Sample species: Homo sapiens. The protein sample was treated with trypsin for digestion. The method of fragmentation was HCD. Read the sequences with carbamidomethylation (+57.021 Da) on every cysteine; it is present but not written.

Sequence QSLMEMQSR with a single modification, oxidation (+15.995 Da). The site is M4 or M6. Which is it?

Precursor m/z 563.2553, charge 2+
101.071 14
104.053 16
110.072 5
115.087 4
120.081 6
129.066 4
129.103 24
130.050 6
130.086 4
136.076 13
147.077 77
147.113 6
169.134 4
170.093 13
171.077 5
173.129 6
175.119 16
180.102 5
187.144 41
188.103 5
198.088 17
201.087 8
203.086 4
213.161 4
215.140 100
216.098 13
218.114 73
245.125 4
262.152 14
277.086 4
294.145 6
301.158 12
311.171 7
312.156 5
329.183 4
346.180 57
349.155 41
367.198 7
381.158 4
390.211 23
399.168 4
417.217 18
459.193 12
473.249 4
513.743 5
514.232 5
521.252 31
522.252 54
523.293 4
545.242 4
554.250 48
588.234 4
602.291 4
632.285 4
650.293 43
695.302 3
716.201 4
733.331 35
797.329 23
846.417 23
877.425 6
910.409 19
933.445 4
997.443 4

The modification is on M4: QSLM(ox)EMQSR. Looking at y4 at 521.252 and y5 at 650.293, the match is with M4, not with M6.

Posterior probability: 99%
Marked peaks:
554.250	prec-H2O 2+
650.293	y5
733.331	y6-CH4SO
521.252	y4
846.417	y7-CH4SO
797.329	y6
390.211	y3
910.409	y7
198.088	b2-H2O
175.119	y1
104.053	immonium M
101.071	a1
262.152	y2
216.098	b2
459.193	b4-NH3
311.171	b3-H2O
188.103	a2
312.156	b3-NH3
329.183	b3
632.285	y5-H2O
997.443	y8
588.234	b5-NH3
245.125	y2-NH3
399.168	y6 2+
933.445	y8-CH4SO